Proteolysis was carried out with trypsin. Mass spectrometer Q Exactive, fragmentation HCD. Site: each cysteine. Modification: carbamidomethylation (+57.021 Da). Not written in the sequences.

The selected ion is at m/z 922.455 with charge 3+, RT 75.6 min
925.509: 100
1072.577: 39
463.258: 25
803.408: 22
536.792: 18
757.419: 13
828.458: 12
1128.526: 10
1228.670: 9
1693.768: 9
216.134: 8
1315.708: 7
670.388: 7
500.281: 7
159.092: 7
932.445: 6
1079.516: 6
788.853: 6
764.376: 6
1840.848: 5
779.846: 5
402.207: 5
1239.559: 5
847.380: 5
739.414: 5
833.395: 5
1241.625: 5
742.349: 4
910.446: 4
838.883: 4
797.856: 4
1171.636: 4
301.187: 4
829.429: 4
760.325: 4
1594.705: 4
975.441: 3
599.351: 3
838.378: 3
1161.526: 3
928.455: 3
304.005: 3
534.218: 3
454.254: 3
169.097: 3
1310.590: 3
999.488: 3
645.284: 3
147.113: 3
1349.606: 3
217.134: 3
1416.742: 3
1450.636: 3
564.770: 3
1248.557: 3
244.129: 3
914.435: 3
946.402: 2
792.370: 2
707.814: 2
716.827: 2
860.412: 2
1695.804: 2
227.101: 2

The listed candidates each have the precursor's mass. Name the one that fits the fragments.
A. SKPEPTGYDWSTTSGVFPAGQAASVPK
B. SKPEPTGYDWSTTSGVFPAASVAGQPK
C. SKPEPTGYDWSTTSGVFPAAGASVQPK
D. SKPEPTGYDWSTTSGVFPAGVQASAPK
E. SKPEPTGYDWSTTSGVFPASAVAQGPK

E, that is, SKPEPTGYDWSTTSGVFPASAVAQGPK. The matched b and y ions number 23 for A, 25 for B, 23 for C, 23 for D and 27 for E.

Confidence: 99%
Fragment annotation:
y1: 147.113
y3: 301.187
y5: 500.281
y6: 599.351
y7: 670.388
y8: 757.419
y9: 828.458
y10: 925.509
y10^2+: 463.258
y11: 1072.577
y11^2+: 536.792
y12: 1171.636
y13: 1228.670
y14: 1315.708
y15: 1416.742
b2: 216.134
b8: 860.412
b9: 975.441
b10: 1161.526
b11: 1248.557
b12: 1349.606
b13: 1450.636
b15: 1594.705
b15^2+: 797.856
b16: 1693.768
b16^2+: 847.380
b17: 1840.848
y8-H2O: 739.414
y10-H2O^2+: 454.254
b13-H2O^2+: 716.827
b15-H2O^2+: 788.853
b16-H2O^2+: 838.378
b16-NH3^2+: 838.883
int(PA): 169.097
int(PE): 227.101
int(SGV): 244.129
int(PTGYD): 534.218
int(PEPTGY): 645.284
W immonium: 159.092
Probably mixed in: AYHEQLSVAEITNACFEPANQM(ox)VK (3+, m/z 922.77): b6 742.349, y7 803.408, b8 928.455, y8 932.445, b9 999.488, y9 1079.516, b10 1128.526, y11 1310.590